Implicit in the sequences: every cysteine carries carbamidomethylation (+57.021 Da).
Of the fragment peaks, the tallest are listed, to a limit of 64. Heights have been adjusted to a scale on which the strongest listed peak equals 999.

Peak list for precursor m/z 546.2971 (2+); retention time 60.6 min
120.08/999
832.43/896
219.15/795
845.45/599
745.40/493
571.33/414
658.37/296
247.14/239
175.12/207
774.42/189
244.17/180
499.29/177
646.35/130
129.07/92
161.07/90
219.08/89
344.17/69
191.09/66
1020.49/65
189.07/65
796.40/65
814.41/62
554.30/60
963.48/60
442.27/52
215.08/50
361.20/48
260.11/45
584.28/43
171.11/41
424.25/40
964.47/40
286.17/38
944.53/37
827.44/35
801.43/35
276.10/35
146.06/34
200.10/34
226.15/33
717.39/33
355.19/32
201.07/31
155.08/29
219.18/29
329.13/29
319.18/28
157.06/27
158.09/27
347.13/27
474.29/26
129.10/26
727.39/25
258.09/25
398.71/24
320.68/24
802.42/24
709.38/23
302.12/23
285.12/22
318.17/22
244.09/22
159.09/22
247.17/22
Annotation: 120.08 = Imm-F | 129.10 = y1-H2O+ | 155.08 = internal-GP | 171.11 = internal-VA | 200.10 = internal-AGA | 219.15 = a2+ | 226.15 = y2-H2O+ | 244.17 = y2+ | 247.14 = b2+ | 424.25 = y4-H2O+ | 442.27 = y4+ | 499.29 = y5+ | 646.35 = y6+ | 717.39 = y7+ | 774.42 = y8+ | 827.44 = y9-H2O+ | 845.45 = y9+ | 944.53 = y10+
Peptide: FVAGAFGPTPK
Estimated confidence: very strong, 99%
Close rivals: -
PTMs: none | Formula: C53H78N12O13 | Error: -1.4 ppm | Intensity explained: 48% | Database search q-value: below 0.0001 | Source protein: Methionine synthase (bhmT, Q1LSA3) | Protein's organism: Cupriavidus metallidurans | Precursor neutral mass: 1090.580 Da | Order not shown by the fragments: P8-T9, P10-K11
Probable co-eluting peptide: AGMSSSPLWR [z=2] - 129.07 = b2+ | 175.12 = y1+ | 260.11 = b3+ | 361.20 = y2+ | 474.29 = y3+ | 571.33 = y4+ | 658.37 = y5+ | 745.40 = y6+ | 832.43 = y7+ | 1020.49 = y9+

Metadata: Sample organism: Cupriavidus metallidurans CH34. Sample details: medium: Tris-buffered mineral salt medium with sodium gluconate. Proteins were cut into peptides with trypsin. Acquisition details: instrument Orbitrap Exploris 480, fragmentation HCD.